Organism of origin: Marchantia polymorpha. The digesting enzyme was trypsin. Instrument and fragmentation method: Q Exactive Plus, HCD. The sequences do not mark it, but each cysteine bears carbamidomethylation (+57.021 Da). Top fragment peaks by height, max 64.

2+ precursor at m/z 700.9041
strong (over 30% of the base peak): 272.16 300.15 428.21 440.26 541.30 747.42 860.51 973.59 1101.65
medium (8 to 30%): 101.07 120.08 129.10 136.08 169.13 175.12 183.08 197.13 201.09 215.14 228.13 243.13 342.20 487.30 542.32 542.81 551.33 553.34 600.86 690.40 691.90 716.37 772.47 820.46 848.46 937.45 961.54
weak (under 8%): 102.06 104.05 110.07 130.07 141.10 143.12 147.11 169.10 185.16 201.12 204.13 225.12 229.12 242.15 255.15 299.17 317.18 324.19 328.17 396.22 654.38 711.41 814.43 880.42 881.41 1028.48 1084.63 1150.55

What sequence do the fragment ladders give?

The 2+ precursor at m/z 700.9041 corresponds to a neutral mass of 1399.794 Da.

Take water plus a proton (19.018) as the start and read the y series from the C-terminus:
y1 175.12: +156.10 = R
y 440.26: +265.14 = a mass that would fit H + K
y 553.34: +113.08 = L/I
y 690.40: +137.06 = H
y 747.42: +57.02 = G
y 860.51: +113.09 = L/I
y 973.59: +113.08 = L/I
y 1101.65: +128.06 = Q
MH+ - last y ion: 299.15 = a mass that would fit L/I + W

b series, read from the N-terminus, beginning at a proton (1.007):
b2 201.09: +200.08 = a mass that would fit A + E
b3 300.15: +99.06 = V
b4 428.21: +128.06 = Q
b5 541.30: +113.09 = L/I
b6 654.38: +113.08 = L/I
b7 711.41: +57.03 = G
b8 848.46: +137.05 = H
b9 961.54: +113.08 = L/I

Sequence with mass gaps: <gap 200.08>VQLLGHL<gap 265.14>R. Leu and Ile weigh the same, so both are written L.

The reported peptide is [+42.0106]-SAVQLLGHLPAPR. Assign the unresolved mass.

200.08 = [+42.0106]-SA (calculated 200.080)
265.14 = PAP (calculated 265.143)
The peptide's calculated mass is 1399.794 Da.

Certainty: very high, 99%
Peaks accounted for: 175.12 is y1; 440.26 is y4; 553.34 is y5; 690.40 is y6; 747.42 is y7; 860.51 is y8; 973.59 is y9; 487.30 is y9^2; 1101.65 is y10; 551.33 is y10^2; 600.86 is y11^2; 201.09 is b2; 300.15 is b3; 428.21 is b4; 541.30 is b5; 654.38 is b6; 711.41 is b7; 848.46 is b8; 961.54 is b9; 255.15 is y2-NH3; 1084.63 is y10-NH3; 542.81 is y10-NH3^2; 183.08 is b2-H2O; 102.06 is a1; 272.16 is a3; 820.46 is a8; 691.90 is parent-H2O^2; 141.10 is int(PA-CO); 169.10 is int(PA); 228.13 is int(VQ); 242.15 is int(QL); 299.17 is int(AVQ); 101.07 is Q immonium; 110.07 is H immonium